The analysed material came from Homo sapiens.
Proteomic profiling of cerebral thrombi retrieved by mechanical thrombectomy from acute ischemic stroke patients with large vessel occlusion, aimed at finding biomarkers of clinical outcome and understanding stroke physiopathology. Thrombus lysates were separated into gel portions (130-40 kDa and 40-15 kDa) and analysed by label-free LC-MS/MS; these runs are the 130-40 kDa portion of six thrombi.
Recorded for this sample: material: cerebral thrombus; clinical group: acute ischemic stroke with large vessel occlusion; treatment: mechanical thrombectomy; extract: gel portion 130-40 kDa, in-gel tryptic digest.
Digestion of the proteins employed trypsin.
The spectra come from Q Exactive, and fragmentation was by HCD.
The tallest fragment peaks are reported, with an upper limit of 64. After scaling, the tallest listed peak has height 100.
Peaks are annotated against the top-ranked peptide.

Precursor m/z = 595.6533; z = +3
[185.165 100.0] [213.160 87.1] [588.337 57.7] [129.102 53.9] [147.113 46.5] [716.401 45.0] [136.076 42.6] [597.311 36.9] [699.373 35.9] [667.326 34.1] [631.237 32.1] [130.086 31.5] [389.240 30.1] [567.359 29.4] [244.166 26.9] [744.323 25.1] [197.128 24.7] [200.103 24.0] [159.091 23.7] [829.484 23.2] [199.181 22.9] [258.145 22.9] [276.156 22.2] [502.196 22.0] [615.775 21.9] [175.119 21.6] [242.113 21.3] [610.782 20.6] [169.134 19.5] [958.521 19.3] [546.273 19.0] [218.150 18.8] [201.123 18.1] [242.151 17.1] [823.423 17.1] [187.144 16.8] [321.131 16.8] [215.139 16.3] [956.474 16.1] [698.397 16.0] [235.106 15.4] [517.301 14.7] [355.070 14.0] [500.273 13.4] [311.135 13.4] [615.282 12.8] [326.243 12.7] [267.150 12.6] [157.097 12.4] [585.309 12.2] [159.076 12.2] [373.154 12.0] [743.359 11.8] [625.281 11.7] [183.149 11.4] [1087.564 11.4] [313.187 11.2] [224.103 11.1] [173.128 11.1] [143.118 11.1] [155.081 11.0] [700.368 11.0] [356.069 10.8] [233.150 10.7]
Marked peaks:
m/z 129.10: y1-H2O
m/z 130.09: y1-NH3
m/z 147.11: y1
m/z 185.17: a2
m/z 200.10: QA internal
m/z 213.16: b2
m/z 224.10: PSG-H2O internal
m/z 242.11: PSG internal
m/z 242.15: LQ internal
m/z 258.15: y2-H2O
m/z 276.16: y2
m/z 313.19: LQA internal
m/z 326.24: b3
m/z 373.15: PSGM internal
m/z 389.24: y3
m/z 500.27: y4-NH3
m/z 502.20: PSGME internal
m/z 517.30: y4
m/z 567.36: b6
m/z 588.34: y5
m/z 631.24: PSGMEE internal
m/z 698.40: b7
m/z 699.37: y6-NH3
m/z 716.40: y6
m/z 829.48: y7
m/z 956.47: b9
m/z 958.52: y8
m/z 1087.56: y9
Interpretation: LVLPSGMEELQAQLEK
Confidence: 99%
Close rivals: none in contention
Chemical formula: C78H133N19O26S; Calculated monoisotopic mass: 1783.9390 Da; Share of listed intensity explained: 56%; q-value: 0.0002; Taxon: Homo sapiens; Precursor neutral mass: 1783.938 Da; Stretches of unproven order: L1-V2, P4-G6